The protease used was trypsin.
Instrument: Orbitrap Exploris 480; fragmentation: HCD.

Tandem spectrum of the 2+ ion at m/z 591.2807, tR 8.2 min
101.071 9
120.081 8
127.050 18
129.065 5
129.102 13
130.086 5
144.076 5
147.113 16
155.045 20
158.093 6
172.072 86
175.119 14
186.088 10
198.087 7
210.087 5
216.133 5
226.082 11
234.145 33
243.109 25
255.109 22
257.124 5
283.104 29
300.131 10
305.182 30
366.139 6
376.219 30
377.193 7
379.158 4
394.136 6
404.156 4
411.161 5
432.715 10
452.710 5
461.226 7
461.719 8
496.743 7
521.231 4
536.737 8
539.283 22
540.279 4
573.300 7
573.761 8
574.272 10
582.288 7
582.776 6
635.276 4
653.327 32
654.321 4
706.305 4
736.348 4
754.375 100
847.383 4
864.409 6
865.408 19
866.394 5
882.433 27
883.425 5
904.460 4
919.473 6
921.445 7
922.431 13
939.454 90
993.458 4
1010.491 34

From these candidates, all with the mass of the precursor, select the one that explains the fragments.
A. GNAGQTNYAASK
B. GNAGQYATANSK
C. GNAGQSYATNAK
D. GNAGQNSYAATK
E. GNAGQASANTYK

Candidate A. Matching b and y ions: 13 for A, 9 for B, 8 for C, 8 for D and 8 for E.

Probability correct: 99%
Matched peaks:
101.07	immonium Q
129.07	internal AG
129.10	y1-H2O
130.09	y1-NH3
144.08	a2
147.11	y1
155.05	b2-NH3
158.09	internal NA-CO
172.07	b2
186.09	internal NA
216.13	y2-H2O
226.08	b3-NH3
234.15	y2
243.11	b3
257.12	internal AGQ
283.10	b4-NH3
300.13	b4
305.18	y3
376.22	y4
411.16	b5-NH3
432.72	y8-H2O++
461.23	y9-H2O++
461.72	y9-NH3++
496.74	y10-H2O++
539.28	y5
653.33	y6
754.38	y7
865.41	y8-NH3
882.43	y8
921.45	y9-H2O
922.43	y9-NH3
939.45	y9
993.46	y10-NH3
1010.49	y10